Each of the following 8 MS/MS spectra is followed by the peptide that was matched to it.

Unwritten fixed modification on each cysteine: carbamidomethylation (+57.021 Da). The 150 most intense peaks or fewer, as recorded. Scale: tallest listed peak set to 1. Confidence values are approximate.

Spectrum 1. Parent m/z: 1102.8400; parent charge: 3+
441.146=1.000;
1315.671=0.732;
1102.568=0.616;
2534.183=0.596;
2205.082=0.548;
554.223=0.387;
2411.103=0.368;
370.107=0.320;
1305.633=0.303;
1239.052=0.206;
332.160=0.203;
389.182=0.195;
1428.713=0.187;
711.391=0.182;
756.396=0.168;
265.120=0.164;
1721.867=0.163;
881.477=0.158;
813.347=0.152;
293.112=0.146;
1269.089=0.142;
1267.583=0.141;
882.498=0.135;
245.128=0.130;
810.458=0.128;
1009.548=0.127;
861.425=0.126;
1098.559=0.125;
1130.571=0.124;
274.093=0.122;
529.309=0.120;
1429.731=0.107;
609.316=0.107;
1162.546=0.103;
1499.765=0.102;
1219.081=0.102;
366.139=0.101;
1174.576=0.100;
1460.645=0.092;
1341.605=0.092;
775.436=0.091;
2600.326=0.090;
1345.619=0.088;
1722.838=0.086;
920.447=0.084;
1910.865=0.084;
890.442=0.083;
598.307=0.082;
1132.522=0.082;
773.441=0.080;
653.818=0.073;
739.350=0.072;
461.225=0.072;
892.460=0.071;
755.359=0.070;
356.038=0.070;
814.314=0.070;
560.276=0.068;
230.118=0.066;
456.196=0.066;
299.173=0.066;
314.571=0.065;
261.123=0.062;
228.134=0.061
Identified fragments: {"598.307": "y5", "711.391": "y6 +L", "810.458": "y7 +V", "881.477": "y8 +A", "1009.548": "y9 +Q", "1721.867": "y15", "861.425": "y15 2+", "1219.081": "y22 2+", "2534.183": "y23 +P", "1267.583": "y23 2+", "293.112": "b2 +YE", "265.120": "a2"}
ID: YEPFSFPDDLGSNNSGYYELQAVLTHQGR as its M+2 isotope
Confidence: strong, 85%
Other possibilities: something else (very weak, 15%)
Elemental formula: C148H210N38O49 | Protein's organism: Danio rerio | Order not shown by the fragments: Y1-E2, P3-F6, D8-N14, S15-L20, T25-R29

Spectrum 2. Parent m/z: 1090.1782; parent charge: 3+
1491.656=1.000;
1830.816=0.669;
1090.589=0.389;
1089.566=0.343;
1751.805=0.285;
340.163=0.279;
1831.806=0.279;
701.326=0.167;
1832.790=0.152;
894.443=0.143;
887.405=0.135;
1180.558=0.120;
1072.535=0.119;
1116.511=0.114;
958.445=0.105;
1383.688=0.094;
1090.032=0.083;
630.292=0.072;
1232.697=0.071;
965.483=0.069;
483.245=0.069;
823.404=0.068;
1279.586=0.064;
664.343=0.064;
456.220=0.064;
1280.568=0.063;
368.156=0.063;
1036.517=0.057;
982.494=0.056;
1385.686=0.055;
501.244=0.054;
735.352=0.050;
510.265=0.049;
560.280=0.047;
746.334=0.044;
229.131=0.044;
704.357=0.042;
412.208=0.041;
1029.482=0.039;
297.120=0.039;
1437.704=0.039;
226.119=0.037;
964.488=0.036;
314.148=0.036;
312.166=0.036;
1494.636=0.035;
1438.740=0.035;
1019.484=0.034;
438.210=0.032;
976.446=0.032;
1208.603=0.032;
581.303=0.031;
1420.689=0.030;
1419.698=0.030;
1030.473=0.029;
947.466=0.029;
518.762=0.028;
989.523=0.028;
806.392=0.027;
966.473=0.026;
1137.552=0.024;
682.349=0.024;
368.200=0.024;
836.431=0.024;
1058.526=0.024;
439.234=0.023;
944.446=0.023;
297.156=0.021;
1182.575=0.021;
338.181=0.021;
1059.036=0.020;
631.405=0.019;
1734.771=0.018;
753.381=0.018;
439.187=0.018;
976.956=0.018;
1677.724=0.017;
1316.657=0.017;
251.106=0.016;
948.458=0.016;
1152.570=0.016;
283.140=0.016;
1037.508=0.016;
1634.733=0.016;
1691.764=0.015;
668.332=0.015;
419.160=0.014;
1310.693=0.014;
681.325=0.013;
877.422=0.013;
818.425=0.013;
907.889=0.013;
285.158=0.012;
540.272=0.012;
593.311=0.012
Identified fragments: {"338.181": "y2 +YR", "501.244": "y3 +Y", "630.292": "y4 +E", "701.326": "y5 +A", "887.405": "y6 +W", "958.445": "y7 +A", "1029.482": "y8 +A", "1116.511": "y9 +S", "1279.586": "y10 +Y", "1491.656": "y12 +PD", "746.334": "y12 2+", "1830.816": "y16", "314.148": "b3 +QGQ", "456.220": "b5 +AA", "681.325": "b7 +PQ", "823.404": "b9 +AA", "894.443": "b10 +A", "965.483": "b11 +A", "1036.517": "b12 +A", "1137.552": "b13 +T", "1208.603": "b14 +A", "1437.704": "b16 +TQ", "297.120": "b3-NH3", "368.156": "b4-NH3", "438.210": "b5-H2O", "439.187": "b5-NH3", "735.352": "b8-NH3", "806.392": "b9-NH3", "877.422": "b10-NH3", "947.466": "b11-H2O", "948.458": "b11-NH3", "1019.484": "b12-NH3", "1419.698": "b16-H2O", "1420.689": "b16-NH3", "226.119": "int. PQ", "283.140": "int. QPG", "285.158": "int. AAAA", "297.156": "int. APQ", "340.163": "int. QPGG", "510.265": "int. PQAAAA", "1831.806": "y16 iso1"}
ID: QGQAAPQAAAAATATQPGGQPDYSAAWAEYYR as its M+1 isotope
Confidence: very strong, 99%
Other possibilities: none in contention
Elemental formula: C143H207N41O48 | Protein's organism: Danio rerio | Order not shown by the fragments: Q1-Q3, P6-Q7, T15-Q16, P17-Q20, P21-D22, Y31-R32

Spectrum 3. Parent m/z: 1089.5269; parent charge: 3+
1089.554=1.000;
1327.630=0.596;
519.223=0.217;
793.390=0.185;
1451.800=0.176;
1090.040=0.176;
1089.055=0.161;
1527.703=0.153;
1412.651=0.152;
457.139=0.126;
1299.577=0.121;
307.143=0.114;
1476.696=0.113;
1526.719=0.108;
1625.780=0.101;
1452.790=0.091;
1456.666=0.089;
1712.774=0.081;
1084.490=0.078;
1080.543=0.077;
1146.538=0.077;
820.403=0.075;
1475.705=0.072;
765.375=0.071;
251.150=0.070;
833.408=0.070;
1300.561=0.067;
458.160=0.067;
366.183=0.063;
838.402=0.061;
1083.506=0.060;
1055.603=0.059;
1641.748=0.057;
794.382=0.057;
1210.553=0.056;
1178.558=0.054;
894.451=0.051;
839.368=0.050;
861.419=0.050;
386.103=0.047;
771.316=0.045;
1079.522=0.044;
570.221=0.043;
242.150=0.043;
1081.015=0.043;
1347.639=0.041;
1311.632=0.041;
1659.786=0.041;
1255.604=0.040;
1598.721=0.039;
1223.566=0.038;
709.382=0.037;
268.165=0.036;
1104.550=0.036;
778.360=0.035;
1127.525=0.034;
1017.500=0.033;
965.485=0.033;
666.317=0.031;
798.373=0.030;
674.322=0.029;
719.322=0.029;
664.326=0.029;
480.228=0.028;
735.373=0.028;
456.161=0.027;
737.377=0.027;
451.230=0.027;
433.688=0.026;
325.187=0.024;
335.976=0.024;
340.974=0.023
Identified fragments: {"838.402": "y7", "1327.630": "y12", "664.326": "y12 2+", "1456.666": "y13 +E", "1527.703": "y14 +A", "251.150": "b2 +HL", "480.228": "b4 +ND", "793.390": "b7 +DVV", "1526.719": "b13", "1625.780": "b14 +V", "820.403": "y7-H2O", "1084.490": "y9-H2O", "861.419": "b15-NH3 2+", "1083.506": "p-NH3 3+"}
ID: HLNDDVVKVDFEDVIAEPAGTYSFDGVWK as its M+1 isotope
Confidence: strong, 90%
Other possibilities: none in contention
Elemental formula: C149H217N35O48 | Protein's organism: Danio rerio | Order not shown by the fragments: H1-L2, N3-D4, D5-V7, K8-D13, P18-Y22, S23-K29

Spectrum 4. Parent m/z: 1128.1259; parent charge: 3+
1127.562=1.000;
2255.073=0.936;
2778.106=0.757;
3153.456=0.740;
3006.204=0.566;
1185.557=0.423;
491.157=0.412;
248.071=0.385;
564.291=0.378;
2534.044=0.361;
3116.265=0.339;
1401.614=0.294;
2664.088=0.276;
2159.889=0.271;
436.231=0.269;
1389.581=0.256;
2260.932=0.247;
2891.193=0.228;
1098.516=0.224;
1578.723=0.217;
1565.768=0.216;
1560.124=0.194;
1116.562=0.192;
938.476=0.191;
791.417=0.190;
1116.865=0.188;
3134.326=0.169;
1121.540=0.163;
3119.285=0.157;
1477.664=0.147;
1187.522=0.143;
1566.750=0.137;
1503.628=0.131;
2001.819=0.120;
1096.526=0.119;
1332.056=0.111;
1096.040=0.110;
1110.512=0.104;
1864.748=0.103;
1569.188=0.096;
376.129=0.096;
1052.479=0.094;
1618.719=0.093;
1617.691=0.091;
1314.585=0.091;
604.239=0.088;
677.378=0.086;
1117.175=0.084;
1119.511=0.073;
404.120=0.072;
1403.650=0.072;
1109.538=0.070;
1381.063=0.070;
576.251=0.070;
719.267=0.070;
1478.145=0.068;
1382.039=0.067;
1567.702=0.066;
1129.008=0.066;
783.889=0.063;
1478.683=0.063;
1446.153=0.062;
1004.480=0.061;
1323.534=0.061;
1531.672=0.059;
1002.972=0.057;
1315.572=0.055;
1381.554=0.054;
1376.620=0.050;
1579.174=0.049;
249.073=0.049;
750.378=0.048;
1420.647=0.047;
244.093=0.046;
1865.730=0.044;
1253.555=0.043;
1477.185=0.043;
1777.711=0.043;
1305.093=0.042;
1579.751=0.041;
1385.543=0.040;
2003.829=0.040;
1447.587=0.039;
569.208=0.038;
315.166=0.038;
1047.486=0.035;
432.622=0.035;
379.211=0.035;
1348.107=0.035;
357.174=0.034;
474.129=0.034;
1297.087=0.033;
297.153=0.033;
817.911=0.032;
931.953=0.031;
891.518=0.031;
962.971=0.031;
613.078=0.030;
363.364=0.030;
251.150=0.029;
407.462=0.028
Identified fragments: {"379.211": "y3 +GFR", "436.231": "y4 +G", "564.291": "y5 +Q", "677.378": "y6 +I", "791.417": "y7 +N", "938.476": "y8 +F", "1098.516": "y9 +C", "1185.557": "y10 +S", "1314.585": "y11 +E", "1401.614": "y12 +S", "1617.691": "y14 +SE", "1777.711": "y15 +C", "1864.748": "y16 +S", "2001.819": "y17 +H", "2159.889": "y19 +GT", "2260.932": "y20 +T", "1187.522": "y21 2+ +L", "2534.044": "y22 +C", "1332.056": "y23 2+ +E", "2778.106": "y24 +D", "1389.581": "y24 2+", "2891.193": "y25 +I", "3006.204": "y26 +D", "1503.628": "y26 2+", "3134.326": "y27 +Q", "248.071": "b2 +SC", "376.129": "b3 +Q", "491.157": "b4 +D", "604.239": "b5 +I", "719.267": "b6 +D", "1323.534": "y23-NH3 2+", "1381.063": "y24-NH3 2+", "3116.265": "y27-H2O", "474.129": "b4-NH3", "244.093": "int. QD", "357.174": "int. QDI", "249.073": "b2 iso1", "1381.554": "y24-NH3 2+ iso1"}
ID: SCQDIDECLTGTHSCSESESCFNIQGGFR as its M+1 isotope
Confidence: very strong, 99%
Other possibilities: none in contention
Elemental formula: C134H205N41O54S4 | Protein's organism: Danio rerio | Order not shown by the fragments: S1-C2, G11-T12, S16-E17, G27-R29

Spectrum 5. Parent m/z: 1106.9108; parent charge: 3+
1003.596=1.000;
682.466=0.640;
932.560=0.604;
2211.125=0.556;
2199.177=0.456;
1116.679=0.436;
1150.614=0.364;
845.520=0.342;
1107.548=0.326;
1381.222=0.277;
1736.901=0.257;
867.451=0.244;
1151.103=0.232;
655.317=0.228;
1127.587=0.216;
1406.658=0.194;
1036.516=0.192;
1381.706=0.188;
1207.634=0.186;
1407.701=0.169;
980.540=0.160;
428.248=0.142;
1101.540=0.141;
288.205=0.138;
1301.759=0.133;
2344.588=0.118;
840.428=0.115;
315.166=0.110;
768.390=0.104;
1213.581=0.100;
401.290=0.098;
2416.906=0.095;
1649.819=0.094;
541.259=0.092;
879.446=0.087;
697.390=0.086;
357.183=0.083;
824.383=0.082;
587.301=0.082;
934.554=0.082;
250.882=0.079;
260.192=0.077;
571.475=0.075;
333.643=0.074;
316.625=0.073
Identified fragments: {"288.205": "y2 +IR", "401.290": "y3 +L", "682.466": "y6 +PLA", "845.520": "y7 +Y", "932.560": "y8 +S", "1003.596": "y9 +A", "1116.679": "y10 +L", "1301.759": "y12 +GQ", "1736.901": "y16", "768.390": "b8", "867.451": "b9 +V", "980.540": "b10 +L"}
ID: DTANPGVLVLLGCGTISSTCGQLASYPLALIR as its M+1 isotope
Confidence: strong, 90%
Other possibilities: none in contention
Elemental formula: C144H241N39O46S2 | Protein's organism: Danio rerio | Order not shown by the fragments: D1-L8, L11-I16, S17-C20, G21-Q22, P27-A29, I31-R32

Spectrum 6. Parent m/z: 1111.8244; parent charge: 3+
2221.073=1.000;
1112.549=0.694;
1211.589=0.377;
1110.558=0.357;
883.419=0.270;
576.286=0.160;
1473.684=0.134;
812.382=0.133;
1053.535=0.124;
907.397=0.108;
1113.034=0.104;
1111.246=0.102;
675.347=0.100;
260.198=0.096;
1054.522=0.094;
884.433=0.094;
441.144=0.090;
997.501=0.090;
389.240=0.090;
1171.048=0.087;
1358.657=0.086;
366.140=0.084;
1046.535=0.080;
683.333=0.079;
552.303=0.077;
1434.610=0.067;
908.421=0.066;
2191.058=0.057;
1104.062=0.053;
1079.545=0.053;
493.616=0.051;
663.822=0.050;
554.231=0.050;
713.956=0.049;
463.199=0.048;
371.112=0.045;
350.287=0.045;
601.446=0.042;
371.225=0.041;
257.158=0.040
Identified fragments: {"260.198": "y2 +LK", "389.240": "y3 +E", "552.303": "y4 +Y", "683.333": "y5 +M", "812.382": "y6 +E", "883.419": "y7 +A", "1053.535": "y9 +GI", "1211.589": "y11 +TG", "1358.657": "y12 +F", "1473.684": "y13 +D", "907.397": "b8", "371.225": "y3-H2O"}
ID: VNGCYEALSGGSTTEGFEDFTGGIAEMYELK as its M+1 isotope
Confidence: strong, 85%
Other possibilities: VN[Deamidated]GCYEALSGGSTTEGFEDFTGGIAEMYELK (very weak, 5%)
Deamidation and a 13C precursor both add about 1 Da.
Elemental formula: C144H214N34O53S2 | Protein's organism: Danio rerio | Order not shown by the fragments: V1-L8, S9-E18, T21-G22, G23-I24, L30-K31

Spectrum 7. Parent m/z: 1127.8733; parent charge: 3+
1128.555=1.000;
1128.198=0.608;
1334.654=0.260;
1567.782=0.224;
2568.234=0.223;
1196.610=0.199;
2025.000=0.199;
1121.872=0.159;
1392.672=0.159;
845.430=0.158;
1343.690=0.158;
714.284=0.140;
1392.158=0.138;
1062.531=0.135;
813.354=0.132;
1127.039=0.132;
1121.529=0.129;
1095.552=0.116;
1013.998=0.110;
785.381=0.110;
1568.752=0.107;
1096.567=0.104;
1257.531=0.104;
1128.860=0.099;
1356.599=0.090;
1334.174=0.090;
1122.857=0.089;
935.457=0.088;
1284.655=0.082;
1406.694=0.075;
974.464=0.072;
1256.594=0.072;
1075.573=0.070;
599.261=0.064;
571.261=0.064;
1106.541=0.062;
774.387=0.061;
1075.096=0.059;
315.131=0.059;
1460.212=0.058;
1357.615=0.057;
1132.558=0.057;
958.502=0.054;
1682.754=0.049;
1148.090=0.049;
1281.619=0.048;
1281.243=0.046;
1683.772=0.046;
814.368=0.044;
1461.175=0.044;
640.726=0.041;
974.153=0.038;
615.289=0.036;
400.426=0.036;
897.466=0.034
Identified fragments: {"774.387": "y6", "845.430": "y7 +A", "958.502": "y8 +L", "1095.552": "y9 +H", "1196.610": "y10 +T", "1343.690": "y11 +F", "1567.782": "y13 +SH", "2025.000": "y18", "1062.531": "y19 2+ +V", "2568.234": "y23", "1334.174": "y24 2+ +V", "1460.212": "y26 2+ +HD", "315.131": "b3 +ANE", "599.261": "b5 +FH", "714.284": "b6 +D", "813.354": "b7 +V", "1257.531": "b11", "1356.599": "b12 +V", "571.261": "a5", "1121.529": "p-H2O 3+", "1121.872": "p-H2O 3+ iso1"}
ID: ANEFHDVNCAVVGVSVDSHFTHLAWTNTPR as its M+1 isotope
Confidence: strong, 90%
Other possibilities: none in contention
Elemental formula: C148H218N44O46S | Protein's organism: Danio rerio | Order not shown by the fragments: A1-E3, N8-V11, G13-D17, S18-H19, W25-R30

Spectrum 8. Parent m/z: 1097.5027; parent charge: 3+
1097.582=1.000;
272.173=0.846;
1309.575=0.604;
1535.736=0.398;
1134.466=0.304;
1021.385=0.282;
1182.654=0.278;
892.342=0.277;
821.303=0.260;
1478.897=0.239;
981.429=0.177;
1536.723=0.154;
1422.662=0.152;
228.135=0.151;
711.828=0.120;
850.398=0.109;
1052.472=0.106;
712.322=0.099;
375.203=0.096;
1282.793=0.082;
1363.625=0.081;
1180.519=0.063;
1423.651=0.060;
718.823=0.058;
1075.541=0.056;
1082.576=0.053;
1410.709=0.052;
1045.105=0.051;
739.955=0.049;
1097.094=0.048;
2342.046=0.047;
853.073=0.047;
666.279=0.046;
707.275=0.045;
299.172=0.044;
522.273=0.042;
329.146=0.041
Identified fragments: {"272.173": "y2 +PR", "821.303": "y6", "892.342": "y7 +A", "1021.385": "y8 +E", "1134.466": "y9 +L", "666.279": "b7", "981.429": "b10 +SEV", "1052.472": "b11 +A", "1180.519": "b12 +Q", "1309.575": "b13 +E", "1422.662": "b14 +I", "711.828": "b14 2+", "1535.736": "b15 +L", "299.172": "int. VAQ", "329.146": "int. AQE"}
ID: HGGEGLDSEVAQEILYLDEVLEANCCDPR as its M+2 isotope
Confidence: strong, 90%
Other possibilities: none in contention
Elemental formula: C137H214N38O52S2 | Protein's organism: Danio rerio | Order not shown by the fragments: H1-D7, S8-V10, Y16-V20, N24-D27, P28-R29

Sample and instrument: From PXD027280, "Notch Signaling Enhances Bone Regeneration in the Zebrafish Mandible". The sample was sourced from Danio rerio. The digestion used trypsin. Instrument for these spectra: Q Exactive HF. Fragment peaks have been charge-reduced to 1+ wherever their charge could be determined.